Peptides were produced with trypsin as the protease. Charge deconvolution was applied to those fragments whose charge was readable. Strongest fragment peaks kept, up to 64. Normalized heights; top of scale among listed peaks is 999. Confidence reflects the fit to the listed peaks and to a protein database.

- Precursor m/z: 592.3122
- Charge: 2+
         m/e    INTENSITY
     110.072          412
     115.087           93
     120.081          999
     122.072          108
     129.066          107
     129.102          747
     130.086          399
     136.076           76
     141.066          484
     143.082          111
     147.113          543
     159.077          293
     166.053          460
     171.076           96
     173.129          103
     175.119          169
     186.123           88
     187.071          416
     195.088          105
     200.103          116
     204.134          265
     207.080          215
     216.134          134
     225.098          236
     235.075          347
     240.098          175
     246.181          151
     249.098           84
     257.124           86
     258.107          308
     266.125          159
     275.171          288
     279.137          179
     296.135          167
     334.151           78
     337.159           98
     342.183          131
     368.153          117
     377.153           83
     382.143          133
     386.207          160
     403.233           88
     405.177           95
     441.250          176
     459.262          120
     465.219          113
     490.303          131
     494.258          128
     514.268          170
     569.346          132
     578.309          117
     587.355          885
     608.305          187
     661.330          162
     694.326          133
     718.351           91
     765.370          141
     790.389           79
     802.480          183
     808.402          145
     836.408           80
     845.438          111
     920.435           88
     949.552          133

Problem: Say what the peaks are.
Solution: 147.113 [y1] | 246.181 [y2] | 490.303 [y4] | 587.355 [y5] | 802.480 [y7] | 949.552 [y8] | 235.075 [b2] | 382.143 [b3] | 694.326 [b6] | 129.102 [y1-H2O] | 130.086 [y1-NH3] | 171.076 [b2-CH4SO] | 405.177 [b4-CH4SO] | 920.435 [b8-H2O] | 207.080 [a2] | 342.183 [int PPF] | 441.250 [int PPFV] | 120.081 [F immonium]

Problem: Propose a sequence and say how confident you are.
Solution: M[Oxidation]SFSKPPFVK
Assignment confidence: very strong, 99%

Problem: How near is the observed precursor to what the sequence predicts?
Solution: A theoretical m/z of 592.3126 puts the error at -0.7 ppm.

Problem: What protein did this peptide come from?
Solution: SFRICE_028844 (SFRICE_028844, A0A2H1V841, Spodoptera frugiperda), residues 115 to 124 (other genes whose proteins hold it: 2).